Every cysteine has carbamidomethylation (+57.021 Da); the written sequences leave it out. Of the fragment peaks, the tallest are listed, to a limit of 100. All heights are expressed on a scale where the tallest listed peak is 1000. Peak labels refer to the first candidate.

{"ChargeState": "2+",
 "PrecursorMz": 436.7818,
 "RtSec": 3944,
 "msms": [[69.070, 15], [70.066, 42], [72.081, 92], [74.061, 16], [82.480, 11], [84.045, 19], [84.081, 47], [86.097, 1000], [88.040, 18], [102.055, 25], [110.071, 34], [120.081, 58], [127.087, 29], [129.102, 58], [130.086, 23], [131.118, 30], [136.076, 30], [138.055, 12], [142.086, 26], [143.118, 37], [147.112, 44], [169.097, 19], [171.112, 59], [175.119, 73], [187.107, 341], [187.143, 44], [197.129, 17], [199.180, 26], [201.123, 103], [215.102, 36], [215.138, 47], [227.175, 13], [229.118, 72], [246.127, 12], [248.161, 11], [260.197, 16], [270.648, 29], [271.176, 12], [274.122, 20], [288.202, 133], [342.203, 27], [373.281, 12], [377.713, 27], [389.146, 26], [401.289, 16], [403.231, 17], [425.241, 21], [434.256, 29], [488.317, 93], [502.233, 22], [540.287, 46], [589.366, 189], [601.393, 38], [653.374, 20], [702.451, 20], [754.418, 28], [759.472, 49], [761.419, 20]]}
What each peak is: y(1) +R = 175.119 | y(2) +I = 288.202 | y(3) +L = 401.289 | y(4) +S = 488.317 | y(5) +T = 589.366 | y(6) +I = 702.451 | y(7) +G = 759.472 | b(2) +LG = 171.112 | y(2)-17 = 271.176 | a(2) = 143.118 | IT-28 internal = 187.143 | IT-18 internal = 197.129 | LI-28 internal = 199.180 | SL internal = 201.123 | IT internal = 215.138 | LI internal = 227.175 | imm(T) = 74.061 | imm(L/I) = 86.097
Peptide matches:
1. LGITSLIR: 0.99
Molecular formula: C39H73N11O11 | Calculated mass: 871.5491 Da | Backbone bonds with an ion: 7 of 7 | Residues whose order the peaks leave open: none
Likely co-fragmented peptide: ICLDILK/2 at m/z 437.76, with y(1) = 147.112 | y(2) = 260.197 | b(2) = 274.122 | y(3) = 373.281 | b(4) = 502.233 | y(5) = 601.393 | y(6) = 761.419

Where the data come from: Sample species: Nasonia vitripennis. Proteins were cut into peptides with trypsin. Run on Q Exactive HF.